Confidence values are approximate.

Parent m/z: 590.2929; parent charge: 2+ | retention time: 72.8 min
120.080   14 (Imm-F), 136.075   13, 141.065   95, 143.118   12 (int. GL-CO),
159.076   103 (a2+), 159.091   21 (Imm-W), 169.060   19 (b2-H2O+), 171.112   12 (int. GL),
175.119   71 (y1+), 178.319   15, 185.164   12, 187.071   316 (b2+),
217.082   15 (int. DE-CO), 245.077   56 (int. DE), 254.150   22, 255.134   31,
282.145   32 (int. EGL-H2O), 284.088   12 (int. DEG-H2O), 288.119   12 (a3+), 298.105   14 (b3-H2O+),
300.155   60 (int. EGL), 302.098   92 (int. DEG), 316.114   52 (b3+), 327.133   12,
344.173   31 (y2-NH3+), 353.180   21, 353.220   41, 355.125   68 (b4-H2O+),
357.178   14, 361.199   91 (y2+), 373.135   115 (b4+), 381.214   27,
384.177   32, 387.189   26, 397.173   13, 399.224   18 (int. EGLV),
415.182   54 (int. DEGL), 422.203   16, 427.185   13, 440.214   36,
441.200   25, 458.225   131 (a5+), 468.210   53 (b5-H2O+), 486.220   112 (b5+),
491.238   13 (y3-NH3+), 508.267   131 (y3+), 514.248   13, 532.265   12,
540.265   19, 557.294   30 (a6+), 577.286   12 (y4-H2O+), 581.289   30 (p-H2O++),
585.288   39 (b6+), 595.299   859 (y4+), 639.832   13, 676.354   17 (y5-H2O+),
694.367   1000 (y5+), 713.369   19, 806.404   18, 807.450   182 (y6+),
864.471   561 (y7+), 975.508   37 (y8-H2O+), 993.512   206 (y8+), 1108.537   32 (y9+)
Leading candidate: ADEGLVSFWR
Probability correct: 99%
Mods: none
Theoretical neutral mass: 1178.5720 Da
Precursor error: -0.7 ppm
Share of listed intensity explained: 89%
Cleavages seen: 9 of 9
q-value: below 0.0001
Observed mass: 1178.571 Da
Order not shown by the fragments: none

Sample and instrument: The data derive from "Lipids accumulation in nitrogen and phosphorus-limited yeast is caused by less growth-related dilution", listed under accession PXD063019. The study covers Yarrowia lipolytica and Rhodotorula toruloides. Experimental condition: strain: IFO0880; material: cells; method: label-free data-dependent acquisition, Orbitrap Fusion Lumos. The digestion used trypsin. Precursor fragmentation: HCD.